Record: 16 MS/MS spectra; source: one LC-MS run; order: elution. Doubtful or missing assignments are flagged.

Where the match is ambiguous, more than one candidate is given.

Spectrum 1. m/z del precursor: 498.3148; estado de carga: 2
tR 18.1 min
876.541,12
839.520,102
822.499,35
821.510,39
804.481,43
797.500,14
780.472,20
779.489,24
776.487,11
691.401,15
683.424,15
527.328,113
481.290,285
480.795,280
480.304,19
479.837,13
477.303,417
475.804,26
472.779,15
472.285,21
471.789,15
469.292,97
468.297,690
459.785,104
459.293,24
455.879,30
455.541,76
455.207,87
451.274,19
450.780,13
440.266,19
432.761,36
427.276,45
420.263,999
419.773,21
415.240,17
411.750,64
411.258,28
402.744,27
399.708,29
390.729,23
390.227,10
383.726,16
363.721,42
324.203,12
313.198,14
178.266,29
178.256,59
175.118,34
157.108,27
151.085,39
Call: RVGRPAALR (99%)
Assigned peaks:
y1-H2O	157.108
y1	175.118
b3	313.198
b8-NH3++	402.744
b8++	411.258
y8-NH3++	411.750
y8++	420.263
y5	527.328
y6	683.424
b7-NH3	691.401
b8-NH3	804.481
b8	821.510
y8-NH3	822.499
y8	839.520

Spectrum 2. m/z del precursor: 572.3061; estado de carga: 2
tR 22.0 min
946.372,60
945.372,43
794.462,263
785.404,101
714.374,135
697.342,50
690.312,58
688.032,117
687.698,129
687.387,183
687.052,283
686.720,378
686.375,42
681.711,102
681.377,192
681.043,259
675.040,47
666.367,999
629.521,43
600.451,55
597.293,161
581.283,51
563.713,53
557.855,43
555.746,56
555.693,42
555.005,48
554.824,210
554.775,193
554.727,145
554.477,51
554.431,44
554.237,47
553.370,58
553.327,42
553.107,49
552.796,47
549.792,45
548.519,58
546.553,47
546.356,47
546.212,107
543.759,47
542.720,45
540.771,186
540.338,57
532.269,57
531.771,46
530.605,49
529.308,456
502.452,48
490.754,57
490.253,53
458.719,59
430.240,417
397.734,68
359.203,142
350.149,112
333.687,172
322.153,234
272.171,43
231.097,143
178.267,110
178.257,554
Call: WYKHVASPR (99%)
Assigned peaks:
y2	272.171
a2	322.153
y6++	333.687
b2	350.149
y3	359.203
y7++	397.734
y4	430.240
y5	529.308
b4-H2O	597.293
y6	666.367
a5	686.375
b5-NH3	697.342
b5	714.374
b6	785.404
y7	794.462

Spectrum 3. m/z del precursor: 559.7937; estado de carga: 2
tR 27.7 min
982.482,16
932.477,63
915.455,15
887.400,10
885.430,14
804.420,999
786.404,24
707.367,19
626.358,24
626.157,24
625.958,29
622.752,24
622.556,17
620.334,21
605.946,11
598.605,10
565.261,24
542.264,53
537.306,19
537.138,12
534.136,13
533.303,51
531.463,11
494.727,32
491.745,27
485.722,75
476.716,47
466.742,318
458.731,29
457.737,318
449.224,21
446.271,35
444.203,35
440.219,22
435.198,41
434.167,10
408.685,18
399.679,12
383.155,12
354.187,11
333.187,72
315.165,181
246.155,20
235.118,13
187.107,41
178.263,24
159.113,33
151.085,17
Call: SVQPSSSLSAR (99%)
Assigned peaks:
a2	159.113
b2	187.107
y2	246.155
b3	315.165
y3	333.187
y7++	354.187
y4	446.271
y9-H2O++	457.737
y9++	466.742
y5	533.303
y6	620.334
y7	707.367
b8	786.404
y8	804.420
y9-NH3	915.455
y9	932.477

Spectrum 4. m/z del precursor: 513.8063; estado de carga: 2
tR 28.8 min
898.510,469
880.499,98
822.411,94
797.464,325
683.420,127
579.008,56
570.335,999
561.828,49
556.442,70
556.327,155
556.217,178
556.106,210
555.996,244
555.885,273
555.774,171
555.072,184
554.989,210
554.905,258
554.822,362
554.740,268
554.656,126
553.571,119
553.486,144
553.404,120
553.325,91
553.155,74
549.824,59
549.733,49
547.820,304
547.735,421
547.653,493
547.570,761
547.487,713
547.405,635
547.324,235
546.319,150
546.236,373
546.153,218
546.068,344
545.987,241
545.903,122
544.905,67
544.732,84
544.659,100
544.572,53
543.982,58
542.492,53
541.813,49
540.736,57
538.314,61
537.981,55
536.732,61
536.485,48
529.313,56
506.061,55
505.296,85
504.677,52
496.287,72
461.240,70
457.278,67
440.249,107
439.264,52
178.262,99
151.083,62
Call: KTNLPALNR (95%)
Assigned peaks:
b4-H2O	439.264
b4-NH3	440.249
b4	457.278
p-NH3++	505.296
y5	570.335
y6	683.420
y7	797.464
y8-H2O	880.499
y8	898.510

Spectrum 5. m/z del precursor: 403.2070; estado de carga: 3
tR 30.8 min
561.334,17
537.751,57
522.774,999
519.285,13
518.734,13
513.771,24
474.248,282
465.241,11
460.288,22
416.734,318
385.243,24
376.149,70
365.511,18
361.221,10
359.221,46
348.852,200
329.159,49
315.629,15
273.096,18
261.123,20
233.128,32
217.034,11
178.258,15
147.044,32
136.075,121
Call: YPDDRTARTL (99%)
Assigned peaks:
imm. Y	136.075
a2	233.128
b2	261.123
b5-NH3++	315.629
y9+++	348.852
y6++	359.221
b3	376.149
y7++	416.734
y4	460.288
y8-H2O++	465.241
y8++	474.248
y9-H2O++	513.771
y9++	522.774
y5	561.334

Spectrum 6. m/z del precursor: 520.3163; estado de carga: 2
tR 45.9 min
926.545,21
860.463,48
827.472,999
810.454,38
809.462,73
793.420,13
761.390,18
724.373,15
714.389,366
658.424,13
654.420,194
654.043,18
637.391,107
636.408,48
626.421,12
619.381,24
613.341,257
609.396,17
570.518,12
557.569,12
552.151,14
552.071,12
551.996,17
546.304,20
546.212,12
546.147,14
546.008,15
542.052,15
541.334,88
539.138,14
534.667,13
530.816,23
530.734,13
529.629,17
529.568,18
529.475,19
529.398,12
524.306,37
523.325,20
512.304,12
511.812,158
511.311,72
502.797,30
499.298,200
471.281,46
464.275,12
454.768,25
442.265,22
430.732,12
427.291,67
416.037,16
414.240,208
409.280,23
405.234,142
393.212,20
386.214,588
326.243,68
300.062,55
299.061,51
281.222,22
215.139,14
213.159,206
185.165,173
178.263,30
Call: VLLTHTISR (75%)
Assigned peaks:
a2	185.165
b2	213.159
internal LT	215.139
b3	326.243
y7-H2O++	405.234
b4-H2O	409.280
y7++	414.240
b4	427.291
p-H2O++	511.311
y5	613.341
y6	714.389
y7-H2O	809.462
y7	827.472

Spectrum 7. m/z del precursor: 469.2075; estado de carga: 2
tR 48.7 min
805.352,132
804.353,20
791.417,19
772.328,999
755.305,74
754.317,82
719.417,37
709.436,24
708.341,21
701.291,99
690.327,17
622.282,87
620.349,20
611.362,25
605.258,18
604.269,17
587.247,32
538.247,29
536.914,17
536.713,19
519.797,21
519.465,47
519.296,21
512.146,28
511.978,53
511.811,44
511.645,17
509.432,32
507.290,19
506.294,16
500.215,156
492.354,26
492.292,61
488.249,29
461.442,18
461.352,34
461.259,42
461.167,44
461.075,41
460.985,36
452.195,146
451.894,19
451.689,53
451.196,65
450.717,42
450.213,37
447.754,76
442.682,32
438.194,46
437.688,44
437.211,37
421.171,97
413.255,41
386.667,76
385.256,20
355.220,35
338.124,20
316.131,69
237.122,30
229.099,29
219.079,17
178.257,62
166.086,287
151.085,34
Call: MPSPSSNAF (98%)
Assigned peaks:
y1	166.086
b2	229.099
y2	237.122
b3	316.131
y4-NH3	421.171
y4	438.194
b5	500.215
b6	587.247
y6-H2O	604.269
y6-NH3	605.258
y6	622.282
b7	701.291
b8-H2O	754.317
b8-NH3	755.305
b8	772.328

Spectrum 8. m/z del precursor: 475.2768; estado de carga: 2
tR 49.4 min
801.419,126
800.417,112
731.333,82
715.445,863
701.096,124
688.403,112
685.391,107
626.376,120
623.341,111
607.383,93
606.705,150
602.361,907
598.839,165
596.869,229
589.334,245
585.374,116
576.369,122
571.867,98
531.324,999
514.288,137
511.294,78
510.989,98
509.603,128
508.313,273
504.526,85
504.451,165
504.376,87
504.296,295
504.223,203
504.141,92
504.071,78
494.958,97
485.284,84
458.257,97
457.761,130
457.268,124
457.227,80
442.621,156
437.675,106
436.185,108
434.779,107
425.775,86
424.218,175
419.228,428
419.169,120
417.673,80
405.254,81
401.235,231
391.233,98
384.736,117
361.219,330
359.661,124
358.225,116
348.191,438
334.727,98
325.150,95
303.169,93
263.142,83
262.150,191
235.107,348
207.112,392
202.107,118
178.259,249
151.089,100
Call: AYLAGLVSR (99%)
Assigned peaks:
a2	207.112
b2	235.107
y2	262.150
b3	348.191
y7++	358.225
y3	361.219
a4	391.233
b4	419.228
y5	531.324
b6	589.334
y6	602.361
b7	688.403
y7	715.445

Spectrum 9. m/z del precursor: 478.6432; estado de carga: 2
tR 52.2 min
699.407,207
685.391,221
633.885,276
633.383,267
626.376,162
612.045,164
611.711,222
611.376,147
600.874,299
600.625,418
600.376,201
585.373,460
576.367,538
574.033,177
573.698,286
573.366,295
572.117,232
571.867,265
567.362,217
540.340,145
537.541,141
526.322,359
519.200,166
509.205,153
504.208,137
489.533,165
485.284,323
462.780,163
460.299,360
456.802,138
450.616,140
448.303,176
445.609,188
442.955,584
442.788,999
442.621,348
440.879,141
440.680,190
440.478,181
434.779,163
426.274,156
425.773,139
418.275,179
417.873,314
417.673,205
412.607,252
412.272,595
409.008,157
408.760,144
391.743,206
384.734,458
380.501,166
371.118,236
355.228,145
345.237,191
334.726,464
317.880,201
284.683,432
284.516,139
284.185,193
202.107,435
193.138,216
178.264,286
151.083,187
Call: no reliable match

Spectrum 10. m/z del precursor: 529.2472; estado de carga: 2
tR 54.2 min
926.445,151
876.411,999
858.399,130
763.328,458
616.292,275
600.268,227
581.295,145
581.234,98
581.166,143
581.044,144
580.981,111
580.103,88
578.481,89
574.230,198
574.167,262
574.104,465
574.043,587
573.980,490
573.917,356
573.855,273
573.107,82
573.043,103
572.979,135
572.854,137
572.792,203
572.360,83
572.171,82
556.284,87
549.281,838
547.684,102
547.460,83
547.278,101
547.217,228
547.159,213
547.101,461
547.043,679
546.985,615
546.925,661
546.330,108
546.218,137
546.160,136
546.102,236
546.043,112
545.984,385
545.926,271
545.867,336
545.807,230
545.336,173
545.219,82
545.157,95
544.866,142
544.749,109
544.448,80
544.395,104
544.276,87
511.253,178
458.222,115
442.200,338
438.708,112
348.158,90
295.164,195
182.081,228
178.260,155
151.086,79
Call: QSEIASM[Oxidation]LY (99%)
Assigned peaks:
y1	182.081
y2	295.164
internal SM[Oxidation]L	348.158
y3	442.200
b4	458.222
b5-H2O	511.253
y5	600.268
b6	616.292
b7	763.328
b8-H2O	858.399
b8	876.411

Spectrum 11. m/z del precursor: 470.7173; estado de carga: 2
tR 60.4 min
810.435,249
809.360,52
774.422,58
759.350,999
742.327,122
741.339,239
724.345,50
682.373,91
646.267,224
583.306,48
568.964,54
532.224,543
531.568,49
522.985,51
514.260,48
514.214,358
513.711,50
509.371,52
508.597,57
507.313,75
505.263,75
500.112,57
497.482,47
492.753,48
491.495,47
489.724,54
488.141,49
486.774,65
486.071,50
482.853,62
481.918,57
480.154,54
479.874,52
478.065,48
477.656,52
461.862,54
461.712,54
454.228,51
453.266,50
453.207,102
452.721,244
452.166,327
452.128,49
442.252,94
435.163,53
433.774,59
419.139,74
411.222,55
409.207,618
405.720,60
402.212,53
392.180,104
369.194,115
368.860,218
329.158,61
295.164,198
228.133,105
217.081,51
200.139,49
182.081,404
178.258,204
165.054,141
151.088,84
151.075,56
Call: DTDSINLY (98%)
Assigned peaks:
y1	182.081
internal IN-CO	200.139
b2	217.081
internal IN	228.133
y2	295.164
y3-NH3	392.180
y3	409.207
b4	419.139
p-H2O++	461.712
y4-NH3	505.263
b5-H2O	514.214
b5	532.224
b6	646.267
y6	724.345
b7-H2O	741.339
b7-NH3	742.327
b7	759.350

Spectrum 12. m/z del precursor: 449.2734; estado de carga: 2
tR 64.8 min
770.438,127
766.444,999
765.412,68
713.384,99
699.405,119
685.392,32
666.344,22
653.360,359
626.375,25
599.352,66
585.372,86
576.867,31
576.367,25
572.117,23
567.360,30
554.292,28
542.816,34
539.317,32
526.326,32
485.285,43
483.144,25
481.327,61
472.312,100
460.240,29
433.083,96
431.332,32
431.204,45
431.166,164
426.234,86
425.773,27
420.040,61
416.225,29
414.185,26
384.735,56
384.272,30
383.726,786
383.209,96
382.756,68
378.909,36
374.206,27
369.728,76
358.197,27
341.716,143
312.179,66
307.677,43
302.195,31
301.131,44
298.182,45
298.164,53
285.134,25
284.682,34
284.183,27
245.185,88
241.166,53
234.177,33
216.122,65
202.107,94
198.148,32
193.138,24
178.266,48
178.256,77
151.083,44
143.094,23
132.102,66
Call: GIGPTLNIL (55%) / LPNTQVLL (10%) / TPAGVQVIL (10%)
Assigned peaks (top candidate):
y1	132.102
y2	245.185
b5	426.234
y4	472.312
b6	539.317
b7	653.360
b8	766.444

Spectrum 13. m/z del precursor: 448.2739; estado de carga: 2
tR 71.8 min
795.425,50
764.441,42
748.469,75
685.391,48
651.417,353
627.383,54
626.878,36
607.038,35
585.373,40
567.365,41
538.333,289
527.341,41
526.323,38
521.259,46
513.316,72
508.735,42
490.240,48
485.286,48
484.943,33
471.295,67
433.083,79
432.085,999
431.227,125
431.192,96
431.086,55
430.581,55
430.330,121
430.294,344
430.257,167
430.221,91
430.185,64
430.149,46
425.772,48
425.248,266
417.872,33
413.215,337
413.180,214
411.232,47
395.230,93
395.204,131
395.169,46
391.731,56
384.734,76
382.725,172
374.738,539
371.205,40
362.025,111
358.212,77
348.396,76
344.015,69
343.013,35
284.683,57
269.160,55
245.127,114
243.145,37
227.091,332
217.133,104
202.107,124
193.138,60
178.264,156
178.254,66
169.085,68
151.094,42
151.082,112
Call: FPILGVHL (99%)
Assigned peaks:
a2	217.133
b2	245.127
y2	269.160
b3	358.212
y7++	374.738
b7++	382.725
y4	425.248
b4	471.295
y5	538.333
b6	627.383
y6	651.417
y7	748.469
b7	764.441

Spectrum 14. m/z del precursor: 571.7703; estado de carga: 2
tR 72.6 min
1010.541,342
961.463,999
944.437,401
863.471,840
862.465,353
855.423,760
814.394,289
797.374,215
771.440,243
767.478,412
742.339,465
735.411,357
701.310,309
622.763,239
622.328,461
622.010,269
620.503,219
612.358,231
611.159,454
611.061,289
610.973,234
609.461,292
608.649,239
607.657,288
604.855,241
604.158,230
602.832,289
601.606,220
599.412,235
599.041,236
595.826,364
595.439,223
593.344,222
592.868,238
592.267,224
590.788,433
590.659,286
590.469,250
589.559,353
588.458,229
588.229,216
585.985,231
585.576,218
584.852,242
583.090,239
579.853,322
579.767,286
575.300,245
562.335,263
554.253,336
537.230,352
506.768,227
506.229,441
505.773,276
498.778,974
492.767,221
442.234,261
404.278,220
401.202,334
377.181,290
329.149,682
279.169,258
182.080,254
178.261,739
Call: GTELGNELFY (95%)
Assigned peaks:
y1	182.080
y2	329.149
b4	401.202
y3	442.234
b6-H2O	554.253
b7	701.310
y6	742.339
b8-NH3	797.374
b8	814.394
y7	855.423
b9-NH3	944.437
b9	961.463

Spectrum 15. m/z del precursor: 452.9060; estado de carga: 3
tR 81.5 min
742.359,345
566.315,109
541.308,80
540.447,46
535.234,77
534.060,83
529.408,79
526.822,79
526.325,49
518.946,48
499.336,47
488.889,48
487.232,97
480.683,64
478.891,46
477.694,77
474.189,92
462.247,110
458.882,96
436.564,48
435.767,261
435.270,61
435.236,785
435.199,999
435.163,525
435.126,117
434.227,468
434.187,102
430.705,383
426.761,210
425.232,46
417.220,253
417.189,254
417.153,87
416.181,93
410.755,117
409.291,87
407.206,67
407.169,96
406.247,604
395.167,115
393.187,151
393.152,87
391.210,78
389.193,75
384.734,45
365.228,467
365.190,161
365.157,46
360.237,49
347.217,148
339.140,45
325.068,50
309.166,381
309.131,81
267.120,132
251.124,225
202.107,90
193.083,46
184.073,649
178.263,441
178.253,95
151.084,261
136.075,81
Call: none found

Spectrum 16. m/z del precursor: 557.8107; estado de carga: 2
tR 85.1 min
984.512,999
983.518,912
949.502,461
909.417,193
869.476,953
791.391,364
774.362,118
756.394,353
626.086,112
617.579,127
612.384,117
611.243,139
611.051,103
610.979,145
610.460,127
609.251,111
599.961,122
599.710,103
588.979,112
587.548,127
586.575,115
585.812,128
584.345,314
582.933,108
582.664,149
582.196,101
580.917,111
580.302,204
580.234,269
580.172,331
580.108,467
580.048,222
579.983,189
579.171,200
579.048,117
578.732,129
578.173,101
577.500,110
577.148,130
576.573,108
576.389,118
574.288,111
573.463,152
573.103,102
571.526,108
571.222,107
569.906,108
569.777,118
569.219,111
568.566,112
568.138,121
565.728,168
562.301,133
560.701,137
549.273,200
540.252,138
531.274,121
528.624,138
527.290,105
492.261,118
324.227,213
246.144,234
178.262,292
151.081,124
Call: LPLPYGDINL (99%)
Assigned peaks:
y2	246.144
b3	324.227
y5	531.274
b5	584.345
b7	756.394
y7-NH3	774.362
y7	791.391
b8	869.476
b9	983.518

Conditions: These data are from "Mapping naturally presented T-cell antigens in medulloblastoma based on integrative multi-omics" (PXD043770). The biological material was derived from Homo sapiens. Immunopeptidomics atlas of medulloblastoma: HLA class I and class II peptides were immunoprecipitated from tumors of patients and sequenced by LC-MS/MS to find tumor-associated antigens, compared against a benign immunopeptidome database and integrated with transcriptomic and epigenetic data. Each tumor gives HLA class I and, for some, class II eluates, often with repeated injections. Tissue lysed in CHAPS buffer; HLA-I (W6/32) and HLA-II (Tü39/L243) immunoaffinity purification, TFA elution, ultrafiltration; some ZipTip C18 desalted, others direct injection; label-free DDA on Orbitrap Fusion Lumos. Experimental condition: material: brain tumor tissue; clinical group: medulloblastoma; extract: HLA class I immunoprecipitation (W6/32). The analysis was done without digesting the sample with a protease. The peptide ions were fragmented by CID; the mass spectrometer was Orbitrap Fusion Lumos.